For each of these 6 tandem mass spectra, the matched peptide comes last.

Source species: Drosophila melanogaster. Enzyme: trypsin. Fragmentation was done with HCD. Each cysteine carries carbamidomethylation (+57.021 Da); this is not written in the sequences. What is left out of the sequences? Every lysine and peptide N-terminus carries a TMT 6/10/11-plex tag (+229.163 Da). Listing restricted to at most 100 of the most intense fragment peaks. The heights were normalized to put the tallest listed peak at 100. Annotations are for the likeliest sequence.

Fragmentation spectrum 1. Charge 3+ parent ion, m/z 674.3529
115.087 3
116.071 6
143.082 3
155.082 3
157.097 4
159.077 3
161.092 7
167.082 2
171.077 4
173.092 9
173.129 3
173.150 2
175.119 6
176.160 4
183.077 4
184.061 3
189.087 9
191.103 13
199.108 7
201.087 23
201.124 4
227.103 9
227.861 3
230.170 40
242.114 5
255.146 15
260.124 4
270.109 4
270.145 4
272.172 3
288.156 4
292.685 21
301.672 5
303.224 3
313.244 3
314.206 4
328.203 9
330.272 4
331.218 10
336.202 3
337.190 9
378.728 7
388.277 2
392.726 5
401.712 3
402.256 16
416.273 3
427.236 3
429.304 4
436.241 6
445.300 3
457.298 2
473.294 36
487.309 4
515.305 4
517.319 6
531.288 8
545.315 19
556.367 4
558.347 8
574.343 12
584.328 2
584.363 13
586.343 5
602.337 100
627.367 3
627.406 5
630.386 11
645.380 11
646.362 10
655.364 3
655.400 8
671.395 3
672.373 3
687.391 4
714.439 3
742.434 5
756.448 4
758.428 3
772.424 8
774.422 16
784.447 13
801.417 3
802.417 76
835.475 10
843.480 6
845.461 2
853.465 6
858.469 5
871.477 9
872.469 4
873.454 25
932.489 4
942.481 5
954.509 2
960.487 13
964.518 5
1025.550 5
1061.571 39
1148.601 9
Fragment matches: 602.337 -> b4+; 802.417 -> b6+; 230.170 -> intact tag; 1061.571 -> y8+; 473.294 -> b3+; 873.454 -> b7+; 201.087 -> int(AE); 774.422 -> a6+; 402.256 -> b2+; 191.103 -> y2+; 784.447 -> int(PEKAE); 960.487 -> b8+; 584.363 -> int(PEK); 574.343 -> a4+; 645.380 -> int(KAES); 331.218 -> b1+; 835.475 -> y6+; 1148.601 -> y9+; 189.087 -> int(ST); 227.103 -> int(PE); 173.092 -> y2-H2O+; 871.477 -> int(PEKAES); 531.288 -> y8++; 655.400 -> int(PEKA); 772.424 -> b11++; 558.347 -> int(EKA); 161.092 -> int(ST-CO); 199.108 -> int(PE-CO); 964.518 -> y7+; 942.481 -> b8-H2O+; 872.469 -> b13++; 183.077 -> int(AE-H2O); 260.124 -> y3-H2O+; 429.304 -> int(KA); 687.391 -> int(EKAE); 171.077 -> int(ST-H2O); 932.489 -> a8+; 487.309 -> int(EK); 303.224 -> a1+; 671.395 -> int(SPEK); 143.082 -> int(AA); 445.300 -> a3+; 655.364 -> b5-H2O+; 115.087 -> int(AA-CO); 159.077 -> int(AS); 584.328 -> b4-H2O+; 845.461 -> a7+
Possible sequences:
1. TAAEAEASPEKAESTA (99%)
PTMs: only the fixed ones
Chemical formula: C79[13C]8H143N19[15N]2O33
Residues the ladder does not order: A5-E6, A12-E13, T15-A16

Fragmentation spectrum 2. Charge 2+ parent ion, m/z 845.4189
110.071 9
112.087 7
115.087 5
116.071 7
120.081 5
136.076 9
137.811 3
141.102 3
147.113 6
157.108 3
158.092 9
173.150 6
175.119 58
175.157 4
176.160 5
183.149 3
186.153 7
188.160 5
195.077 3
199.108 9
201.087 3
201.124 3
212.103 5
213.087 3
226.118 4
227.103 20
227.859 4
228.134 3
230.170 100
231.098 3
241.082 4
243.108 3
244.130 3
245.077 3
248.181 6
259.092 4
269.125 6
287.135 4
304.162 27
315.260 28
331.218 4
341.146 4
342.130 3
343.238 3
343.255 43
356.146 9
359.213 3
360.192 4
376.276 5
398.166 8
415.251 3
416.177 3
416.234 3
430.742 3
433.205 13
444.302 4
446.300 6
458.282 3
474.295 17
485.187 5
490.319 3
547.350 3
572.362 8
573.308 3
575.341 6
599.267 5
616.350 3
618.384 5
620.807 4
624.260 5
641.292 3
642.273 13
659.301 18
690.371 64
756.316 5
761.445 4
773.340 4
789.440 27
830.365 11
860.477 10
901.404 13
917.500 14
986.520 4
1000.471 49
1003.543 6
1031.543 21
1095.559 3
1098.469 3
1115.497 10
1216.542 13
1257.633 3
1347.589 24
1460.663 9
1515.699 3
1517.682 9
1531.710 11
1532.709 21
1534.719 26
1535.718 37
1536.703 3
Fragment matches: 230.170 -> intact tag; 690.371 -> b4+; 175.119 -> y1+; 1000.471 -> y9+; 343.255 -> b1+; 315.260 -> a1+; 789.440 -> b5+; 304.162 -> y2+; 1347.589 -> y12+; 1031.543 -> b8+; 227.103 -> int(PE); 659.301 -> y5+; 474.295 -> b2+; 917.500 -> b7+; 642.273 -> y5-NH3+; 901.404 -> y8+; 1216.542 -> y11+; 433.205 -> y3+; 830.365 -> y7+; 860.477 -> b6+; 1115.497 -> y10+; 199.108 -> int(PE-CO); 356.146 -> int(PEE); 158.092 -> y1-NH3+; 398.166 -> int(GNPE); 112.087 -> immonium R-NH3; 446.300 -> a2+; 1003.543 -> a8+; 575.341 -> b3+; 269.125 -> int(GNP); 485.187 -> int(PEEE); 756.316 -> y6-NH3+; 212.103 -> int(NP); 773.340 -> y6+; 761.445 -> a5+; 341.146 -> int(NPE); 241.082 -> int(EE-H2O); 287.135 -> y2-NH3+; 259.092 -> int(EE); 1098.469 -> y10-NH3+; 228.134 -> int(VAG); 547.350 -> a3+; 231.098 -> int(EE-CO); 157.108 -> y1-H2O+; 1257.633 -> b10+; 243.108 -> int(AGN); 641.292 -> y5-H2O+; 416.177 -> y3-NH3+
Possible sequences:
1. LMTDVAGNPEEER (99%)
PTMs: only the fixed ones
Chemical formula: C67[13C]4H117N18[15N]O26S
Residues the ladder does not order: P9-E10

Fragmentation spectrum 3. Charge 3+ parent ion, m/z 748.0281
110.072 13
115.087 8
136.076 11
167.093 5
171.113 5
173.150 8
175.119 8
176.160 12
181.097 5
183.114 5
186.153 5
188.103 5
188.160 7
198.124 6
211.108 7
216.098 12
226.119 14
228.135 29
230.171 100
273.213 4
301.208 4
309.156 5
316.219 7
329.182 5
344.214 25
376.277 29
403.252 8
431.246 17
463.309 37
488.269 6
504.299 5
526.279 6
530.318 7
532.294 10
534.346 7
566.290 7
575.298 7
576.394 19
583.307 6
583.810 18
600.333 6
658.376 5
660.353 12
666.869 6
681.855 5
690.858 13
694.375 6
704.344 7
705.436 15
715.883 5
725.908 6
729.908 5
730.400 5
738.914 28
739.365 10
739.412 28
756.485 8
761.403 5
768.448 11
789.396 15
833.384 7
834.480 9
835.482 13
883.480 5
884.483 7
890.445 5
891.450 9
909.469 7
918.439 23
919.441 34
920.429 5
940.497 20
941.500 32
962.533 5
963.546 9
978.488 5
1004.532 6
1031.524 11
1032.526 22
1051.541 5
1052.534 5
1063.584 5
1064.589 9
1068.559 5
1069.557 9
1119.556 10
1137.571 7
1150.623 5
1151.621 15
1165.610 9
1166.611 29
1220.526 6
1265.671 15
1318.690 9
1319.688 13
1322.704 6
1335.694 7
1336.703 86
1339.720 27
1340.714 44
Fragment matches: 230.171 -> intact tag; 463.309 -> y2+; 376.277 -> y1+; 891.450 -> y6-H2O+; 704.344 -> b5+; 833.384 -> b6+; 909.469 -> y6+; 575.298 -> b4+; 534.346 -> y3+; 1004.532 -> y7-H2O+; 1220.526 -> b10+; 694.375 -> y4+; 488.269 -> b3+
Possible sequences:
1. GSNSEESNEGINTCASK (90%)
PTMs: only the fixed ones
Chemical formula: C83[13C]8H150N24[15N]2O37S
Residues the ladder does not order: G1-N3, S7-G10, N12-T13

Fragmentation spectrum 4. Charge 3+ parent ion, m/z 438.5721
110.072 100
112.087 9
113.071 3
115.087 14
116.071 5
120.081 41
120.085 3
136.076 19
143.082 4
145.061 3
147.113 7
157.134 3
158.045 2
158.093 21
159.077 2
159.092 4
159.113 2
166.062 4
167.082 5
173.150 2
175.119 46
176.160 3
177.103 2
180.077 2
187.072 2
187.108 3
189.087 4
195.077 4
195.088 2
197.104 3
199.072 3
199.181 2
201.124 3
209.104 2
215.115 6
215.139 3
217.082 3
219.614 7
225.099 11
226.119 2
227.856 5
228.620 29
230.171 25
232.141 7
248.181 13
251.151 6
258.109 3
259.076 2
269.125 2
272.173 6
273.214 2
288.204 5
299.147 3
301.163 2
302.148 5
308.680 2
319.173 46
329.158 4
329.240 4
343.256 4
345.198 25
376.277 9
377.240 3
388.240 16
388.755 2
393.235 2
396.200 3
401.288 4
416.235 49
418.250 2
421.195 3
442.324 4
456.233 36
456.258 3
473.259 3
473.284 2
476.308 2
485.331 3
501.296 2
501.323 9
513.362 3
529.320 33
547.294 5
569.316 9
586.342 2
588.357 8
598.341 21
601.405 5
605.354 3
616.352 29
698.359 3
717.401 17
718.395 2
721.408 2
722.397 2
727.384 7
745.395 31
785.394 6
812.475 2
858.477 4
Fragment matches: 110.072 -> immonium H; 416.235 -> b2+; 175.119 -> y1+; 319.173 -> y3+; 456.233 -> y4+; 529.320 -> b3+; 745.395 -> b5+; 228.620 -> y4++; 616.352 -> b4+; 345.198 -> b1+; 230.171 -> intact tag; 598.341 -> b4-H2O+; 158.093 -> y1-NH3+; 717.401 -> a5+; 388.240 -> a2+; 225.099 -> int(HS); 569.316 -> y5+; 501.323 -> a3+; 112.087 -> immonium R-NH3; 588.357 -> a4+; 727.384 -> b5-H2O+; 219.614 -> y4-H2O++; 232.141 -> y2+; 251.151 -> int(LH); 785.394 -> y7+; 215.115 -> y2-NH3+; 302.148 -> y3-NH3+; 189.087 -> int(SE-CO); 858.477 -> b6+; 698.359 -> y6+; 201.124 -> int(LS); 217.082 -> int(SE); 145.061 -> int(SG); 199.072 -> int(SE-H2O); 197.104 -> int(HS-CO); 301.163 -> y3-H2O+
Possible sequences:
1. DALSELHSGR (99%)
PTMs: only the fixed ones
Chemical formula: C52[13C]4H93N16[15N]O19
Residues the ladder does not order: none

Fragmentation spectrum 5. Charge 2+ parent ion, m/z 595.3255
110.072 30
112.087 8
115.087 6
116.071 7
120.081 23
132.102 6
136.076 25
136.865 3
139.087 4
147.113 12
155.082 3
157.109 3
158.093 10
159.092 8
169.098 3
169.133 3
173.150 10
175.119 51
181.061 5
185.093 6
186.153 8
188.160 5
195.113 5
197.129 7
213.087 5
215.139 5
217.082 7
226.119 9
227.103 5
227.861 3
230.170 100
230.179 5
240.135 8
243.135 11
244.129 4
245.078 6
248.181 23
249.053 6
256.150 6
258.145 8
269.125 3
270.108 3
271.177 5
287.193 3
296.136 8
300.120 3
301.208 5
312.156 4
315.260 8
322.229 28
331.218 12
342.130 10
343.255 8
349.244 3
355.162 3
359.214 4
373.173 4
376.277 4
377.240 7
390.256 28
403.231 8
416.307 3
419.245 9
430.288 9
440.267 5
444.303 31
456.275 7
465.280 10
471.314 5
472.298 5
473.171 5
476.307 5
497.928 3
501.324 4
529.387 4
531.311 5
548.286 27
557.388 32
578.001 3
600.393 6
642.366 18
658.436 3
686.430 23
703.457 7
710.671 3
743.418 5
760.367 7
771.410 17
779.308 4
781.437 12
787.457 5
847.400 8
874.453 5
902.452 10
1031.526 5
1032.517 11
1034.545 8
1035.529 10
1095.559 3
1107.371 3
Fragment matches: 230.170 -> intact tag; 175.119 -> y1+; 548.286 -> y4+; 642.366 -> b4+; 771.410 -> b5+; 158.093 -> y1-NH3+; 902.452 -> b6+; 419.245 -> y3+; 430.288 -> b2+; 343.255 -> b1+; 112.087 -> immonium R-NH3; 315.260 -> a1+; 847.400 -> y7+; 760.367 -> y6+; 743.418 -> a5+; 874.453 -> a6+; 271.177 -> y2-NH3+; 157.109 -> y1-H2O+
Possible sequences:
1. ISPDEMLR (99%)
PTMs: only the fixed ones
Chemical formula: C48[13C]4H89N12[15N]O16S
Residues the ladder does not order: P3-D4

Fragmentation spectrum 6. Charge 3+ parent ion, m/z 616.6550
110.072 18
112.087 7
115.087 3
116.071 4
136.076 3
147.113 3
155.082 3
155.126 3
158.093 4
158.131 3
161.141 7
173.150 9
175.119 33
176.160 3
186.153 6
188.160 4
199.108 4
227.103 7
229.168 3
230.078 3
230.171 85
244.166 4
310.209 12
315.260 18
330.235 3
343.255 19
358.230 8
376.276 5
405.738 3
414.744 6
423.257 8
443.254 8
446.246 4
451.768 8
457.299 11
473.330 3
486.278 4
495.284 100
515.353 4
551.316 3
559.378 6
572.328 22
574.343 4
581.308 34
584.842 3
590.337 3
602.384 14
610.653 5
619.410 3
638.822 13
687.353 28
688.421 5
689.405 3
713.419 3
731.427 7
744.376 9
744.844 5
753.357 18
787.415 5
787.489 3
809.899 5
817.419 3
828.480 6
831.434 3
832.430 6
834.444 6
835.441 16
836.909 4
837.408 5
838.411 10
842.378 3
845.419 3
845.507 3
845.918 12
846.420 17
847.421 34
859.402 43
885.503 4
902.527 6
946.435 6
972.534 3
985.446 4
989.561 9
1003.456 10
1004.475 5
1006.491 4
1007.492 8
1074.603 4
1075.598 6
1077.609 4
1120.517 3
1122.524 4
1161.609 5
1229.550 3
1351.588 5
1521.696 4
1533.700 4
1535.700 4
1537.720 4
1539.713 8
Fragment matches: 495.284 -> y7++; 230.171 -> intact tag; 859.402 -> b6+; 581.308 -> y9++; 175.119 -> y1+; 687.353 -> b4+; 572.328 -> b3+; 343.255 -> b1+; 315.260 -> a1+; 753.357 -> y12++; 602.384 -> y3-NH3+; 638.822 -> y10++; 310.209 -> y3++; 457.299 -> b2+; 1003.456 -> b8+; 989.561 -> y7+; 744.376 -> b5+; 451.768 -> y6++; 423.257 -> y5++; 443.254 -> y6-NH3++; 112.087 -> immonium R-NH3; 227.103 -> int(PE); 731.427 -> y4-NH3+; 902.527 -> y6+; 828.480 -> y5-NH3+; 414.744 -> y5-NH3++; 946.435 -> b7+; 744.844 -> y12-NH3++; 610.653 -> precursor-H2O+++; 1161.609 -> y9+; 199.108 -> int(PE-CO); 158.093 -> y1-NH3+; 885.503 -> y6-NH3+; 515.353 -> y2-NH3+; 486.278 -> y7-H2O++; 574.343 -> int(ESK); 985.446 -> b8-H2O+; 845.507 -> y5+; 1229.550 -> b10+; 619.410 -> y3+; 230.078 -> int(ND); 155.082 -> int(GP); 972.534 -> y7-NH3+; 842.378 -> b6-NH3+
Possible sequences:
1. INDDGDSGPESKR (99%)
PTMs: only the fixed ones
Chemical formula: C70[13C]8H128N20[15N]2O29
Residues the ladder does not order: P9-E10, S11-K12